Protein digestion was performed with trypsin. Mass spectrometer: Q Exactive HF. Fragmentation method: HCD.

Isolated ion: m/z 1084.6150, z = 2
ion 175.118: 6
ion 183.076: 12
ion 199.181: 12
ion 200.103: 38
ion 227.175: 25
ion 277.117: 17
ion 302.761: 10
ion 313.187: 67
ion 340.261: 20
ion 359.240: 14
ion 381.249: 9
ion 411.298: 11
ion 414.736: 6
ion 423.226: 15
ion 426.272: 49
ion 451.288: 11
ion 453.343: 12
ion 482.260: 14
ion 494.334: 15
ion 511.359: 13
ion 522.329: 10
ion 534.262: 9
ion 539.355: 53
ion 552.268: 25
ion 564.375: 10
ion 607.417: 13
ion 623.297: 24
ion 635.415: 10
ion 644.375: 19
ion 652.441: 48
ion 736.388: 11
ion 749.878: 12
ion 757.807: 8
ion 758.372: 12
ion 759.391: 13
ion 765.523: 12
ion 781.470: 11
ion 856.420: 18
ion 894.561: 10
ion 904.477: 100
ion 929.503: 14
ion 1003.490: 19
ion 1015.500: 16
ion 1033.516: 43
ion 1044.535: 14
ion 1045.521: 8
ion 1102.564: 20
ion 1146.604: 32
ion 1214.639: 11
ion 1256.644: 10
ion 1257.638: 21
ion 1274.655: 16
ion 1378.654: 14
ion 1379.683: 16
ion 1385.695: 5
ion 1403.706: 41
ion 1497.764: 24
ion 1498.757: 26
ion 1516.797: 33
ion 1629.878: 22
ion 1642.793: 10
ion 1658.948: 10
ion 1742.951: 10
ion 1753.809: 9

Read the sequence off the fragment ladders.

The precursor m/z of 1084.6150 at charge 2+ translates to a neutral mass of 2167.215 Da.

The y series is read from the C-terminus and starts from water plus a proton (19.018):
y? 423.226: +404.208 = an unassigned stretch
y? 552.268: +129.042 = E
y? 623.297: +71.029 = A
y? 736.388: +113.091 = L/I
y? 904.477: +168.089 = possibly A + P
y? 1033.516: +129.039 = E
y? 1146.604: +113.088 = L/I
y? 1274.655: +128.051 = Q
y? 1403.706: +129.051 = E
y? 1516.797: +113.091 = L/I
y? 1629.878: +113.081 = L/I
y? 1742.951: +113.073 = L/I
Going from the last y ion to the whole peptide (MH+): 425.27 = an unassigned stretch

b-ion ladder, read starting at the N-terminus, from a single proton (1.007):
b2 200.103: +199.096 = possibly A + Q
b3 313.187: +113.084 = L/I
b4 426.272: +113.085 = L/I
b5 539.355: +113.083 = L/I
b6 652.441: +113.086 = L/I
b7 765.523: +113.082 = L/I
b8 894.561: +129.038 = E

The steps fix {199.096}LLLLLEQLE{168.089}LAE{404.208}, where a mass stands for residues that they leave open. Any L could be I.

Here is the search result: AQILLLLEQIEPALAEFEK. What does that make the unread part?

Gap 199.096 -> AQ (199.096)
Gap 168.089 -> PA (168.090)
Gap 404.208 -> FEK (404.206)
The peptide's calculated mass is 2167.214 Da.

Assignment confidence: secure, 99%
Peak identities: 183.076 b2-NH3+, 199.181 internal-IL-CO, 200.103 b2+, 227.175 internal-IL, 277.117 internal-EF, 313.187 b3+, 340.261 internal-ILL, 423.226 y3+, 426.272 b4+, 453.343 internal-ILLL, 482.260 internal-PALAE, 511.359 a5+, 522.329 b5-NH3+, 534.262 y4-H2O+, 539.355 b5+, 552.268 y4+, 623.297 y5+, 635.415 b6-NH3+, 652.441 b6+, 736.388 y6+, 765.523 b7+, 894.561 b8+, 904.477 y8+, 1015.500 y9-H2O+, 1033.516 y9+, 1146.604 y10+, 1256.644 y11-H2O+, 1257.638 y11-NH3+, 1274.655 y11+, 1385.695 y12-H2O+, 1403.706 y12+, 1498.757 y13-H2O+, 1516.797 y13+, 1629.878 y14+, 1742.951 y15+